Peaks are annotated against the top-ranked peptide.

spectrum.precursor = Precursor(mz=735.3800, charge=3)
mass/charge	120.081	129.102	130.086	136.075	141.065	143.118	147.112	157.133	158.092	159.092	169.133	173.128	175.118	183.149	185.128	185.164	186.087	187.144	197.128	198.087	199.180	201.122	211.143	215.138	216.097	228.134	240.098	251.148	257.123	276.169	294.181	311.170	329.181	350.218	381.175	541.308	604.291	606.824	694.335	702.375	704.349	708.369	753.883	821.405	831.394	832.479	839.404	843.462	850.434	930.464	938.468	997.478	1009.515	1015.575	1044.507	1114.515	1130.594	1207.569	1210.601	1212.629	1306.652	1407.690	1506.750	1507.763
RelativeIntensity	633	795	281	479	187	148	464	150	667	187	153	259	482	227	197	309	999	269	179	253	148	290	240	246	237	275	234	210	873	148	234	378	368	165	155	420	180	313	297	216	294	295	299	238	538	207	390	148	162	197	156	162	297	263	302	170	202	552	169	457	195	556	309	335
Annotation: [(120.081, "F immonium"), (129.102, "y1-H2O"), (130.086, "y1-NH3"), (136.075, "Y immonium"), (147.112, "y1"), (157.133, "internal AL-CO"), (158.092, "a2"), (173.128, "internal VT-CO"), (185.128, "internal AL"), (186.087, "b2"), (187.144, "internal TI-CO"), (197.128, "y3^2"), (198.087, "internal NT-H2O"), (201.122, "internal VT"), (215.138, "internal TI"), (216.097, "internal NT"), (228.134, "internal LN"), (240.098, "b3-NH3"), (257.123, "b3"), (276.169, "y2-H2O"), (294.181, "y2"), (311.170, "internal LNT-H2O"), (329.181, "internal LNT"), (604.291, "y10^2"), (694.335, "y6"), (704.349, "y12^2"), (753.883, "y13^2"), (831.394, "y7"), (930.464, "y8"), (1044.507, "y9"), (1207.569, "y10"), (1306.652, "y11"), (1407.690, "y12"), (1506.750, "y13"), (1507.763, "y13 M+1")]
Peptide: NAALNTIVTVYNVHGDQ[Deamidated]VFK
Certainty: very high
PTMs: deamidation on Q17; Precursor error: -4.2 ppm; Intensity explained: 65%; Backbone bonds with an ion: 13 of 19; Source protein: Cytoskeleton-associated protein 5 (CKAP5, Q14008); Stretches of unproven order: N1-A2, L4-I7, G15-Q17

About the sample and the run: Organism of origin: Homo sapiens. The sample: run type: fraction series; strain: HEK293; material: cells; dose: 1 mg peptide; fraction: 04. Digest: trypsin. Ion dissociation was performed by HCD.